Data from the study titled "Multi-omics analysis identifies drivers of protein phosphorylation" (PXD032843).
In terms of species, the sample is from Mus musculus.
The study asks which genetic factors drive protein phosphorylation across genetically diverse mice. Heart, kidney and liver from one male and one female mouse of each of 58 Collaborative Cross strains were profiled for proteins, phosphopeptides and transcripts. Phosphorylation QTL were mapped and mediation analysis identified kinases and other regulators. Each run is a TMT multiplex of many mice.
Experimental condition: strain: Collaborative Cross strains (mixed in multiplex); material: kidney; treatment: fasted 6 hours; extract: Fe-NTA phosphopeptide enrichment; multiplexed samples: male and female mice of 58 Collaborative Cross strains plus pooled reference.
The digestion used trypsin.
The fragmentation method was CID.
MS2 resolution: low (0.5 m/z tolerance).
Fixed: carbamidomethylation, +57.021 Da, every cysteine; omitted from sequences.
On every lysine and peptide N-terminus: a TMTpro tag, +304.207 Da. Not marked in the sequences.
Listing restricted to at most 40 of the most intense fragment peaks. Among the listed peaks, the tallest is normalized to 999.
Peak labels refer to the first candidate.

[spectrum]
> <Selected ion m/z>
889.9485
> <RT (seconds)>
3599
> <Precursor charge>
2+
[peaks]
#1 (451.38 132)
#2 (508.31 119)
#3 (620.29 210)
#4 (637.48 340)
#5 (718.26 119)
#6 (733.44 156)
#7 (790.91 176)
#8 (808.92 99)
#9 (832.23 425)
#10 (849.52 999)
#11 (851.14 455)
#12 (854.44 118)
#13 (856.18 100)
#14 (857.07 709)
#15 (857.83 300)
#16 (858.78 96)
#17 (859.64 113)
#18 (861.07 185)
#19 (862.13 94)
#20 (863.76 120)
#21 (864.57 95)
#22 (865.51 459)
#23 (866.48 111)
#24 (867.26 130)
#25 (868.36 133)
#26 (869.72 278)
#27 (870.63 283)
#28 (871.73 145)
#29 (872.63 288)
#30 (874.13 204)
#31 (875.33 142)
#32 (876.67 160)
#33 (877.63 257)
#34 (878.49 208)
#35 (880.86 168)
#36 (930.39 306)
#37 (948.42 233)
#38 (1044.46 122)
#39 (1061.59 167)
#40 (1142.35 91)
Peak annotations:
mz,ion
451.38,y1 +K
508.31,y2 +G
637.48,y3 +E
849.52,y5 +PD
948.42,y6 +V
1061.59,y7 +L
718.26,b3 +S[+79.9663]MD
930.39,b5 +LV
1142.35,b7 +PD
733.44,b4-H3PO4
832.23,b5-H3PO4
1044.46,b7-H3PO4
620.29,b3-H3PO4 or y3-NH3
880.86,precursor-H2O^2
Candidate sequences:
  S[+79.9663]MDLVPDEGK | almost certain
Modifications: phosphorylation on S1
Molecular formula: C61[13C]14H126N13[15N]4O27PS
Theoretical neutral mass: 1777.8818 Da
Cleavages seen: 6 of 9
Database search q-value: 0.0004
Protein: Partitioning defective 3 homolog B (Pard3b, Q9CSB4)
Residues: 710-719
Protein's organism: Mus musculus